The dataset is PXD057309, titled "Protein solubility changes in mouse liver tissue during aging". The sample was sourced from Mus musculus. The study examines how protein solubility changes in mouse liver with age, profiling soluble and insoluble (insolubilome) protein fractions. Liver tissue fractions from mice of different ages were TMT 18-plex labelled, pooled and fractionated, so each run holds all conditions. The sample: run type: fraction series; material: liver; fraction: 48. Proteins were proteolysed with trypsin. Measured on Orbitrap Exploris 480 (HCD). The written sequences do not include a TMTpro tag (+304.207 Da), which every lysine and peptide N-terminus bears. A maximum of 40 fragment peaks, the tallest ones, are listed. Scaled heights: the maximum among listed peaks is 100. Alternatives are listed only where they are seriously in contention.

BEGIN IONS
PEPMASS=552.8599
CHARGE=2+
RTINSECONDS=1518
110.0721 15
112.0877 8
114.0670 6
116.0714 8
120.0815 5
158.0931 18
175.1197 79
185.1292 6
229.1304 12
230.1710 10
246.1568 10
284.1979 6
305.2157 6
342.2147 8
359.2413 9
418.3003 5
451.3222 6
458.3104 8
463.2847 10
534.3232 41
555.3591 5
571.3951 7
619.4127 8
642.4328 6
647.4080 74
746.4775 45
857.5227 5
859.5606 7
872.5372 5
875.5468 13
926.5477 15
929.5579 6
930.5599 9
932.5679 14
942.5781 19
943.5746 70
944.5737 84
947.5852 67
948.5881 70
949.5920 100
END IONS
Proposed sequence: GTALVLAR
Confidence: 99%
Lower-ranked matches: none in contention
Calculated monoisotopic mass: 1103.6987 Da
Mass error: +5.9 ppm
Backbone bonds with an ion: 6 of 7
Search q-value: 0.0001
Organism: Mus musculus
Measured neutral mass: 1103.705 Da
Peak identities: R-NH3 immonium at 112.0877; y1-NH3 at 158.0931; y1 at 175.1197; y2-NH3 at 229.1304; y2 at 246.1568; internal ALV at 284.1979; cleaved tag at 305.2157; y3-NH3 at 342.2147; y3 at 359.2413; y4 at 458.3104; b2 at 463.2847; b3 at 534.3232; y5 at 571.3951; a4 at 619.4127; y6 at 642.4328; b4 at 647.4080; b5 at 746.4775; b6 at 859.5606